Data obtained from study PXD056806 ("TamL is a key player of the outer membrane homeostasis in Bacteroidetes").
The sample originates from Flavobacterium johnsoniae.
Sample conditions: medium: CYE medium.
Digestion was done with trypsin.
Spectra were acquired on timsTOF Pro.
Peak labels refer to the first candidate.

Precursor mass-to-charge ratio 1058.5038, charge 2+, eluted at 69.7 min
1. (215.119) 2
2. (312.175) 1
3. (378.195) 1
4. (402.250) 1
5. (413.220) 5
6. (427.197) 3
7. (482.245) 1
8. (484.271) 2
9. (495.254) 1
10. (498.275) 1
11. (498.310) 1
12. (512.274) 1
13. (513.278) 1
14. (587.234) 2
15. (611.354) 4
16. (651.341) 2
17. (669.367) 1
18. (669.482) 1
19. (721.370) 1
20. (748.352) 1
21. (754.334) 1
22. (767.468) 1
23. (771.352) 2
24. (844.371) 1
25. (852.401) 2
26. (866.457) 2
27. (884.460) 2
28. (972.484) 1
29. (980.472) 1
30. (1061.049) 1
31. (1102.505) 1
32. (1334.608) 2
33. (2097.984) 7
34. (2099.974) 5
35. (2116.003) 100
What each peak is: 312.175 -> y2, 413.220 -> b4, 427.197 -> y3, 495.254 -> b5-17, 512.274 -> b5, 587.234 -> y4, 611.354 -> b6, 651.341 -> b7-17, 754.334 -> y6-17, 771.352 -> y6, 852.401 -> y15^2, 1102.505 -> y9, 1334.608 -> y11, 2116.003 -> prec
Sequence: NGQIVVGNTMMLSLAC[Carbamidomethyl]DHR
Reliability: very high
Alternatives: n/a
PTMs: carbamidomethylation on C16 | Elemental formula: C86H146N28O28S3 | Theoretical neutral mass: 2115.0023 Da | Intensity explained: 77% | Cleavages seen: 9 of 18 | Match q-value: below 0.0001 | Stretches of unproven order: N1-I4, G7-N8, T9-M10, M11-S13, L14-A15, H18-R19